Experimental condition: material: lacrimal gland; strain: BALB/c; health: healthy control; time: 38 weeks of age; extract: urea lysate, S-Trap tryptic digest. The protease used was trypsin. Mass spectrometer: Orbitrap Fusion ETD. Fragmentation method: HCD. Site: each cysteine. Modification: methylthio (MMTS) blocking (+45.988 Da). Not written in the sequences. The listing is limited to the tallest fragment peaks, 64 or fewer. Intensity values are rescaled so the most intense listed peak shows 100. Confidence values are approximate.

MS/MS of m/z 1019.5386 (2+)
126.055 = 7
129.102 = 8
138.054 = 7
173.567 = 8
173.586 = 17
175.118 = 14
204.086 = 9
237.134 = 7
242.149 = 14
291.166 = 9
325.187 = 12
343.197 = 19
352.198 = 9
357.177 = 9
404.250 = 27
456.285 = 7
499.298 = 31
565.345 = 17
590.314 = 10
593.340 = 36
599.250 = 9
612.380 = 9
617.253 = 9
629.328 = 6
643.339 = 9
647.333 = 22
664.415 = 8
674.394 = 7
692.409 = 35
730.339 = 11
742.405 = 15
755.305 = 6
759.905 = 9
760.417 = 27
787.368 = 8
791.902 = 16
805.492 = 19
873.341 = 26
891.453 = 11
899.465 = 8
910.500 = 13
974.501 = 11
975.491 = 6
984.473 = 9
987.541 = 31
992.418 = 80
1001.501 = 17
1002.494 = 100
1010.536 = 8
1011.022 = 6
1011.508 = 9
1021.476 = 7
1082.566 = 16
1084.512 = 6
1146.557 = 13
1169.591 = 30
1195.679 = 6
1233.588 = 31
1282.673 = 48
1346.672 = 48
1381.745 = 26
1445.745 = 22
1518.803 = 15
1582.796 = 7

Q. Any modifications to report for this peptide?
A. Yes, this peptide carries oxidation on M11.

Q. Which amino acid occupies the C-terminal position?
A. Arginine, symbol R.

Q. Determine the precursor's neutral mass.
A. 2037.063 Da; that is (m/z − 1.00728) times 2.

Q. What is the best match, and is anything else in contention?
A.
1) IQTLHVLSGDM[+15.9949]SQLPAGVR - 99%

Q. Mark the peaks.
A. [(1346.672, "y13"), (1282.673, "y13-CH4SO"), (593.340, "b5"), (692.409, "b6"), (987.541, "precursor-CH4SO++"), (499.298, "y5"), (1233.588, "y12"), (1169.591, "y12-CH4SO"), (1381.745, "y14-CH4SO"), (1445.745, "y14"), (343.197, "b3"), (805.492, "b7"), (565.345, "a5"), (791.902, "y15++"), (1518.803, "y15-CH4SO"), (175.118, "y1"), (242.149, "b2"), (1146.557, "y11"), (325.187, "b3-H2O"), (974.501, "y9"), (352.198, "internal TLH"), (612.380, "y6"), (759.905, "y15-CH4SO++"), (664.415, "a6"), (1010.536, "precursor-H2O++"), (674.394, "b6-H2O"), (1582.796, "y15"), (456.285, "b4"), (1011.022, "precursor-NH3++")]

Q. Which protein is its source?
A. Phosphoenolpyruvate carboxykinase [GTP], mitochondrial (Pck2, Q8BH04), residues 27 to 45.

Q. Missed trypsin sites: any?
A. None present.

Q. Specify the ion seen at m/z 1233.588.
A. m/z 1233.588 is due to y12, that is, the last 12 residues (SGDMSQLPAGVR), charge 1+.

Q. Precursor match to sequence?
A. A theoretical m/z of 1019.5411 puts the error at -2.5 ppm.